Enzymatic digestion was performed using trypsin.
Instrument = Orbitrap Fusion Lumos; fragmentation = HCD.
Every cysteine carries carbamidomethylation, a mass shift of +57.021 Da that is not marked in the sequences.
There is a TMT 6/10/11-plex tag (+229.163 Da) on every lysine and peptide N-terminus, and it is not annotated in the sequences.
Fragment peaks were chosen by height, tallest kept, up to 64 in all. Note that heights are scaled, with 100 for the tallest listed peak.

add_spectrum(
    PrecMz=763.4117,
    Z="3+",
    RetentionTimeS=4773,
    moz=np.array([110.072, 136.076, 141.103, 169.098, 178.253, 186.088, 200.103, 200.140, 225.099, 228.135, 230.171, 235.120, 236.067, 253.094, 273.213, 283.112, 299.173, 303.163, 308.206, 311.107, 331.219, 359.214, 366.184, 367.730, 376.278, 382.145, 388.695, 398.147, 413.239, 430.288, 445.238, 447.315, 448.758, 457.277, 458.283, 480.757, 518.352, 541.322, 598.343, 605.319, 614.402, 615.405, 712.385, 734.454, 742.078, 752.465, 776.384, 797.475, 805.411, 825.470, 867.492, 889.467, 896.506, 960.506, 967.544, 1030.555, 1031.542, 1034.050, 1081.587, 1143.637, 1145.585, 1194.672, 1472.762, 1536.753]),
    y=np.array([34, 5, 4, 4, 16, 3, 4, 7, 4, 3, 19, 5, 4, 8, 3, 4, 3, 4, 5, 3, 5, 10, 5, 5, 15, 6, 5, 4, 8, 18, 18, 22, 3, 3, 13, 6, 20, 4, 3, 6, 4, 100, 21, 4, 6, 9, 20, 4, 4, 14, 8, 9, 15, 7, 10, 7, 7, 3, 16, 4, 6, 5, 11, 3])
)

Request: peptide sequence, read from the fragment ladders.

The precursor at m/z 763.4117 with charge 3+ has a neutral mass of 2287.213 Da.

Start at 19.018 (water plus a proton) and follow the y series from the C-terminus:
y1 376.278: +357.260 = K(+229.16)
y2 447.315: +71.037 = A
y3 518.352: +71.037 = A
y4 615.405: +97.053 = P
y5 752.465: +137.060 = H
y6 867.492: +115.027 = D
y7 1030.555: +163.063 = Y
y8 1143.637: +113.082 = L/I
The whole peptide (MH+) lies 1144.58 above the last y ion, matching a gap that this step does not resolve

From the N-terminus, the b series, with one proton (1.007) as its origin:
b1 359.214: +358.207 = E with the terminal +229.16
b2 458.283: +99.069 = V
b3 605.319: +147.036 = M(+15.99)
b5 776.384: +171.065 = possibly G + N
b6 889.467: +113.083 = L/I
b7 960.506: +71.039 = A
b8 1031.542: +71.036 = A
b9 1145.585: +114.043 = N
b? 1536.753: +391.168 = a gap that this step does not resolve

Result: EVM[+15.9949]<171.065>LAANLYDHPAAK, incomplete where a mass is shown. Leu and Ile weigh the same, so both are written L.

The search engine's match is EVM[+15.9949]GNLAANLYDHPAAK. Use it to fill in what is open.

Gap 171.065 -> GN (171.064)
Total: 2287.204 Da calculated, 2287.213 Da from the precursor.

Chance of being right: 0.99
Interpreted peaks: 615.405 = y4 | 110.072 = Imm-H | 447.315 = y2 | 712.385 = b5-CH4SO | 518.352 = y3 | 776.384 = b5 | 230.171 = intact tag | 430.288 = a2 | 1081.587 = b9-CH4SO | 376.278 = y1 | 896.506 = b7-CH4SO | 825.470 = b6-CH4SO | 458.283 = b2 | 1472.762 = b12-CH4SO | 967.544 = b8-CH4SO | 359.214 = b1 | 752.465 = y5 | 889.467 = b6 | 867.492 = y6 | 253.094 = internal-DH | 200.140 = internal-NL-CO | 960.506 = b7 | 1030.555 = y7 | 1031.542 = b8 | 742.078 = precursor-CH4SO³⁺ | 1145.585 = b9 | 605.319 = b3 | 1194.672 = b10-CH4SO | 331.219 = a1 | 308.206 = y4²⁺ | 136.076 = Imm-Y | 235.120 = internal-HP | 225.099 = internal-DH-CO | 1143.637 = y8 | 141.103 = internal-PA-CO | 541.322 = b3-CH4SO | 169.098 = internal-PA | 1536.753 = b12 | 186.088 = internal-AN | 228.135 = internal-NL | 598.343 = b4-CH4SO | 299.173 = internal-NLA